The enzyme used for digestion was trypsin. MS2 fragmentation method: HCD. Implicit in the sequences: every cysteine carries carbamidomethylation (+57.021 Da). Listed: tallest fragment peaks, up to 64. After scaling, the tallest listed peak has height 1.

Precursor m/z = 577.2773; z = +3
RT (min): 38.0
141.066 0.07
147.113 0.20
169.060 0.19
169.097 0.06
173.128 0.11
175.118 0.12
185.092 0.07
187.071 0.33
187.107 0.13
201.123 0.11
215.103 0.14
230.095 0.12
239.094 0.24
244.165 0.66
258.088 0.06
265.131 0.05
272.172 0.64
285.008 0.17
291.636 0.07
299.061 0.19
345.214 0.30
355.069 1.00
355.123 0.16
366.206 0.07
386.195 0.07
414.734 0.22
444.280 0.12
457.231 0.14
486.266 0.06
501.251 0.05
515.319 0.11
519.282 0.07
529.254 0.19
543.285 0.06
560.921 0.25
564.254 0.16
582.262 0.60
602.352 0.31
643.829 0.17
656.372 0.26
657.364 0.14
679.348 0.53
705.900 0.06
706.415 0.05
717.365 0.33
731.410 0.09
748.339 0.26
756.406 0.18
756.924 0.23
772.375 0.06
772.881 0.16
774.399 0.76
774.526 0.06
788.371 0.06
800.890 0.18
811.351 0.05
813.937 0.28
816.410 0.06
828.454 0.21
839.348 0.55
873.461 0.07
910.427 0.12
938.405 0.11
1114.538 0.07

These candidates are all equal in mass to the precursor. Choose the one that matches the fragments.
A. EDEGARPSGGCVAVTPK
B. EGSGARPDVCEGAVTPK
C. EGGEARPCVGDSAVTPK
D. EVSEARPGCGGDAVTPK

Best fit: C
Matched b and y ions by option: 6 for A, 8 for B, 13 for C and 6 for D.

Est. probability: 0.99
Fragment ions: 774.399 (y8) | 244.165 (y2) | 582.262 (b6-18) | 839.348 (b8-18) | 679.348 (y13(2+)) | 187.071 (b2) | 602.352 (y6) | 345.214 (y3) | 147.113 (y1) | 169.060 (b2-18) | 800.890 (y16(2+)) | 643.829 (y12(2+)) | 355.123 (b4-18) | 230.095 (int PC-28) | 444.280 (y4) | 173.128 (int VT-28) | 201.123 (int VT) | 938.405 (b9-18) | 515.319 (y5) | 873.461 (y9) | 291.636 (b6-18(2+)) | 772.375 (y15(2+)) | 258.088 (int PC)